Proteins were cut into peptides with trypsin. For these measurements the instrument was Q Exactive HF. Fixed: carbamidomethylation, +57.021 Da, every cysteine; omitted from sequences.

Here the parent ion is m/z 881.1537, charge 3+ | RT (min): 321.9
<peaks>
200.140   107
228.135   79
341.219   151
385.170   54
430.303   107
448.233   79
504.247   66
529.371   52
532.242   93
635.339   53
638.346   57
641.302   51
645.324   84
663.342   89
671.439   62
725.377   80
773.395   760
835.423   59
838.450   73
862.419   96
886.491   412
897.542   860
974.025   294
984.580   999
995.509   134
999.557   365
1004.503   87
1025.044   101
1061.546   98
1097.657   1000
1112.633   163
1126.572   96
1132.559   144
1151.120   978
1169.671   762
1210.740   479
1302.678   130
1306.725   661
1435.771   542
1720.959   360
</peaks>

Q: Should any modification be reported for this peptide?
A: Nope.

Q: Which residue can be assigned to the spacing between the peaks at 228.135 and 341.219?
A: The distance between the peaks is 113.084, which fits the residue mass of leucine or isoleucine (L/I), 113.084.

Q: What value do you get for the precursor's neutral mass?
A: With 1.00728 as the proton mass, (m/z − 1.00728) × 3 = 2640.439 Da.

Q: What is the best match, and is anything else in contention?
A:
  NLLPGVTPETALEHGILLPLDICR	0.99

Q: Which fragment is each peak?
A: a2 200.140, b2 228.135, b3 341.219, y3 448.233, y6 773.395, y7 886.491, y17++ 974.025, y8 999.557, y9 1112.633, y21++ 1151.120, y10 1169.671, y11 1306.725, y12 1435.771, y15 1720.959

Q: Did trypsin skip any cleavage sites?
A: No missed cleavages.

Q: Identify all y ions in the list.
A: y3, y6, y7, y8, y9, y10, y11, y12, y15, y17 and y21.